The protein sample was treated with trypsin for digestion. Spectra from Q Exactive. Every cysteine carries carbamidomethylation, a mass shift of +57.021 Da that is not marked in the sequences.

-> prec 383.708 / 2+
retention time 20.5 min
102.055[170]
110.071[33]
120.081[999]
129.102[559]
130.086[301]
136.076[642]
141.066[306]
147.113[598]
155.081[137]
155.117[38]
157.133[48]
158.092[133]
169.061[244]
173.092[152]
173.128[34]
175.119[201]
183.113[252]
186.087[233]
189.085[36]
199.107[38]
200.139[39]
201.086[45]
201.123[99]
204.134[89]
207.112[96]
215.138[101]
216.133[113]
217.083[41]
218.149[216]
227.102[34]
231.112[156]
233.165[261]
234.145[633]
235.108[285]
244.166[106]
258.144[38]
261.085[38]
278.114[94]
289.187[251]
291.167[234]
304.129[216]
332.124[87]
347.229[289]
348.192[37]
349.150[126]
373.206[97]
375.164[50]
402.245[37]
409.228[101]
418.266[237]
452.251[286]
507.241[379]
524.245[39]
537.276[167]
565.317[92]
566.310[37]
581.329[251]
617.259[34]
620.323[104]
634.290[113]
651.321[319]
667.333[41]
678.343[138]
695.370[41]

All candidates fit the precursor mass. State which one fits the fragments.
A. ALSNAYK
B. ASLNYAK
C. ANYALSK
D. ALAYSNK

C, namely ANYALSK. b and y ion matches: 3 for A, 4 for B, 10 for C and 3 for D.

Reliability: 95%
Interpreted peaks: 129.102 is y1-18, 130.086 is y1-17, 136.076 is Imm-Y, 147.113 is y1, 158.092 is a2, 169.061 is b2-17, 186.087 is b2, 201.123 is y4-17^2, 216.133 is y2-18, 234.145 is y2, 291.167 is y5^2, 332.124 is b3-17, 347.229 is y3, 348.192 is y6^2, 349.150 is b3, 418.266 is y4, 581.329 is y5, 678.343 is y6-17, 695.370 is y6